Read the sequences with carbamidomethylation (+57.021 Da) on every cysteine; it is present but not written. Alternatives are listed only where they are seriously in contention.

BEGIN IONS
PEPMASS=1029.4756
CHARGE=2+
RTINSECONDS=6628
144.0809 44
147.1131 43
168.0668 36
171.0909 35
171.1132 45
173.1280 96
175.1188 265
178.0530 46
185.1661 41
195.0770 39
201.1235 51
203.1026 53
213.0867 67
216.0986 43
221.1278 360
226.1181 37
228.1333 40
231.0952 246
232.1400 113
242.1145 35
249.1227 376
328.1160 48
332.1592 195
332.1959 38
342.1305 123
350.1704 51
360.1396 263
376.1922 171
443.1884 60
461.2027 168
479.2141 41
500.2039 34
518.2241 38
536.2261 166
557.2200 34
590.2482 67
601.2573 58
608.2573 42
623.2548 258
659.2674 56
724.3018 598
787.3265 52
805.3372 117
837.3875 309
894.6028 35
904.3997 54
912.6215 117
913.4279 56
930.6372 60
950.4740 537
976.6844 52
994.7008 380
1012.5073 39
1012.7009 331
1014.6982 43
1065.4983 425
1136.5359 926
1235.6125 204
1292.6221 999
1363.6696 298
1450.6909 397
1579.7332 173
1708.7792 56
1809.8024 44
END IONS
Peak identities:
m/z 175.1188: y(1)
m/z 232.1400: y(2)
m/z 376.1922: y(4)
m/z 536.2261: y(5)
m/z 623.2548: y(6)
m/z 724.3018: y(7)
m/z 837.3875: y(8)
m/z 950.4740: y(9)
m/z 1065.4983: y(10)
m/z 1136.5359: y(11)
m/z 1235.6125: y(12)
m/z 1292.6221: y(13)
m/z 1363.6696: y(14)
m/z 1450.6909: y(15)
m/z 1579.7332: y(16)
m/z 1708.7792: y(17)
m/z 249.1227: b(2)
m/z 350.1704: b(3)
m/z 479.2141: b(4)
m/z 608.2573: b(5)
m/z 332.1592: b(3)-H2O
m/z 461.2027: b(4)-H2O
m/z 590.2482: b(5)-H2O
m/z 805.3372: b(8)-H2O
m/z 904.3997: b(9)-H2O
m/z 221.1278: a(2)
m/z 171.1132: internal VA
m/z 203.1026: internal TE-CO
m/z 213.0867: internal TE-H2O
m/z 216.0986: internal SAG
m/z 228.1333: internal AGV
m/z 231.0952: internal TE
m/z 342.1305: internal TEE-H2O
m/z 360.1396: internal TEE
Sequence: TFTEESAGVADLITSCSGGR
ID confidence: confident, 99%
Bond coverage: 17 of 19
Observed mass: 2056.937 Da

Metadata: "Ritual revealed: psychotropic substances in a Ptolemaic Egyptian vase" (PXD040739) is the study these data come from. Experimental condition: material: archaeological vase residue (pulverized pottery); extract: SDS digest with trypsin (S-Trap). The peptides come from proteins digested with trypsin. The instrument was Q Exactive Plus, and the fragmentation method was HCD.